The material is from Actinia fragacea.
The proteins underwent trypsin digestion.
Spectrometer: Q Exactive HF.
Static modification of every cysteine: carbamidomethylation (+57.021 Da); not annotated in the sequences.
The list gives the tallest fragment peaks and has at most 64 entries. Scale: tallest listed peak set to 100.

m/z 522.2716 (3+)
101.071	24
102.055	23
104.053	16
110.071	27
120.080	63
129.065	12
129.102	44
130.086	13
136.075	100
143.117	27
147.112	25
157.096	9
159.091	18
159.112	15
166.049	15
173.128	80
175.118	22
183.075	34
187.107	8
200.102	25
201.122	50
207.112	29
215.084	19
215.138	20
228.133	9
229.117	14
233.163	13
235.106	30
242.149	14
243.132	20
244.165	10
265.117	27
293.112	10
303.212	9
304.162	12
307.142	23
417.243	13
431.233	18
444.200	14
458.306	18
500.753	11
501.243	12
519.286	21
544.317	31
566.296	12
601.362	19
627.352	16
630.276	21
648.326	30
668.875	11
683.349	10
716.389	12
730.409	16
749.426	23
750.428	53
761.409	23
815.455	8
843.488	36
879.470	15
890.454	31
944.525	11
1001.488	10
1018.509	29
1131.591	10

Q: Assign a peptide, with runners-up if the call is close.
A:
#1 AQSFIQELESERK | 0.99

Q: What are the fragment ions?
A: 120.080 [Imm-F]; 129.102 [y_1-H2O]; 183.075 [b_2-NH3]; 890.454 [y_7]; 648.326 [y_5]; 1018.509 [y_8]; 200.102 [b_2]; 147.112 [y_1]; 101.071 [Imm-Q]; 102.055 [Imm-E]; 761.409 [y_6]; 519.286 [y_4]; 130.086 [y_1-NH3]; 501.243 [y_8-NH3(2+)]; 566.296 [y_9(2+)]; 500.753 [y_8-H2O(2+)]; 1001.488 [y_8-NH3]; 1131.591 [y_9]; 683.349 [y_11(2+)]; 303.212 [y_2]
Probably mixed in: TVLEALGNVK [z=2] - 201.122 [b_2]; 417.243 [y_4]; 601.362 [y_6]; 730.409 [y_7]; 843.488 [y_8]